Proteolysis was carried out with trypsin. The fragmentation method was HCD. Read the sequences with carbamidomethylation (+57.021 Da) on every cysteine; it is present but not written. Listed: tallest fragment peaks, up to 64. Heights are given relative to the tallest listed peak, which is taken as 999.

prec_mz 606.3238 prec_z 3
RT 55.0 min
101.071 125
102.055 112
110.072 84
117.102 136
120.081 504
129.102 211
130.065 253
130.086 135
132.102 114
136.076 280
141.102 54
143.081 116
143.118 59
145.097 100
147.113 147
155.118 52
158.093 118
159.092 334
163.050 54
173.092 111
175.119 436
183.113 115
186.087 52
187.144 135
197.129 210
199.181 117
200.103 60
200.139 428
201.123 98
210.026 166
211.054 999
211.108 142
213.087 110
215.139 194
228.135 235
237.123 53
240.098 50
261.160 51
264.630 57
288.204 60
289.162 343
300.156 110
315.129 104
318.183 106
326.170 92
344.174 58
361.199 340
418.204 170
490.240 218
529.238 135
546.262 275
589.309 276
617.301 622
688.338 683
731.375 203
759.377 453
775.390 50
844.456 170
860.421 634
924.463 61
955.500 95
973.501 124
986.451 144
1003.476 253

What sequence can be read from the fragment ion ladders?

Given a precursor m/z of 606.3238 and a charge of 3+, the neutral mass equals 1815.950 Da.

Here is the y series, read from the C-terminus and starting from water plus a proton (19.018):
y1 175.119: +156.101 = R
y 289.162: +114.043 = maybe N, or G + G
y 418.204: +129.042 = E
y 546.262: +128.058 = Q
y 617.301: +71.039 = A
y 688.338: +71.037 = A
y 759.377: +71.039 = A
y 860.421: +101.044 = T
y 973.501: +113.080 = L/I
Gap between the last y ion and the whole peptide (MH+): 843.46 = residues not identified by this step

Take a proton (1.007) as the start and read the b series from the N-terminus:
b2 228.135: +227.128 = a gap consistent with A + R, or L/I + N, or Q + V
b 731.375: +503.240 = residues not identified by this step
b 844.456: +113.081 = L/I

These singly charged ions give only part of the sequence: [gap 227.128][gap 503.240]LLTAAAQE[gap 114.043]R. Read L as L or I.

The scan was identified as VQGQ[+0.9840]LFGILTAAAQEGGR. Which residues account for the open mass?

227.128 Da is VQ, whose residues add up to 227.127.
503.240 Da is GQ[+0.9840]LFG, whose residues add up to 503.238.
114.043 Da is GG, whose residues add up to 114.043.
Whole peptide: calculated 1815.948 Da, measured 1815.950.

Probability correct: 99%
Annotated peaks:
mz,ion
101.071,immonium Q
102.055,immonium E
120.081,immonium F
143.081,int(AA)
145.097,int(TA-CO)
158.093,y1-NH3
173.092,int(TA)
175.119,y1
186.087,int(QG)
187.144,int(LT-CO)
197.129,int(LT-H2O)
200.103,int(AQ)
200.139,a2
211.108,b2-NH3
215.139,int(LT)
228.135,b2
261.160,int(LF)
264.630,y5-H2O^2
289.162,y3
300.156,int(GQ[+0.9840]L)
315.129,int(QGQ[+0.9840])
318.183,int(LFG)
418.204,y4
529.238,y5-NH3
546.262,y5
617.301,y6
688.338,y7
731.375,b7
759.377,y8
844.456,b8
860.421,y9
955.500,y10-H2O
973.501,y10